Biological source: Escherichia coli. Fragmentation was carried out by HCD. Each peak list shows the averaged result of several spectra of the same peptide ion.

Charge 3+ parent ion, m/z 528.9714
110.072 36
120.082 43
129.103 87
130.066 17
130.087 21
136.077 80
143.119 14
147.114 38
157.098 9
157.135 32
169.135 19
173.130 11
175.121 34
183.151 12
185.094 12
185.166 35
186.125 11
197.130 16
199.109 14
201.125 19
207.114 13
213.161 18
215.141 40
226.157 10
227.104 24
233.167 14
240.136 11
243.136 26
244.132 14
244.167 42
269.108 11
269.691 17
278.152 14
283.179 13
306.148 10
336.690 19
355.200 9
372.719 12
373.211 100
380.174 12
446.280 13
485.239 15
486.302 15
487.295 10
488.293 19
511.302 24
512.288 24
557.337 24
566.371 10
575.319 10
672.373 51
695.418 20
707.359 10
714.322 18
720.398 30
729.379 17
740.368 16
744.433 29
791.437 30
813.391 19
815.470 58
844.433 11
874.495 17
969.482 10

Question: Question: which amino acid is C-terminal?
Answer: Lysine, written K.

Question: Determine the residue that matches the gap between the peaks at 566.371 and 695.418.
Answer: Measured gap 129.047 versus residue mass 129.043: a match to glutamate (E).

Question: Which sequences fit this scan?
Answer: PGKIAVEVAYALPEK [0.98]

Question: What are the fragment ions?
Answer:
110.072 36 ?
120.082 43 ?
129.103 87 y1-H2O
130.066 17 ?
130.087 21 y1-NH3
136.077 80 imm Y
143.119 14 ?
147.114 38 y1
157.098 9 ?
157.135 32 ?
169.135 19 ?
173.130 11 ?
175.121 34 ?
183.151 12 ?
185.094 12 ?
185.166 35 ?
186.125 11 ?
197.130 16 ?
199.109 14 ?
201.125 19 ?
207.114 13 ?
213.161 18 ?
215.141 40 ?
226.157 10 ?
227.104 24 ?
233.167 14 ?
240.136 11 ?
243.136 26 ?
244.132 14 ?
244.167 42 ?
269.108 11 ?
269.691 17 ?
278.152 14 ?
283.179 13 b3
306.148 10 internal AYA
336.690 19 ?
355.200 9 y3-H2O
372.719 12 ?
373.211 100 y3
380.174 12 ?
446.280 13 ?
485.239 15 ?
486.302 15 y4
487.295 10 ?
488.293 19 ?
511.302 24 ?
512.288 24 ?
557.337 24 y5
566.371 10 b6
575.319 10 ?
672.373 51 ?
695.418 20 b7
707.359 10 ?
714.322 18 ?
720.398 30 y6
729.379 17 ?
740.368 16 ?
744.433 29 y14++
791.437 30 y7
813.391 19 ?
815.470 58 ?
844.433 11 ?
874.495 17 ?
969.482 10 ?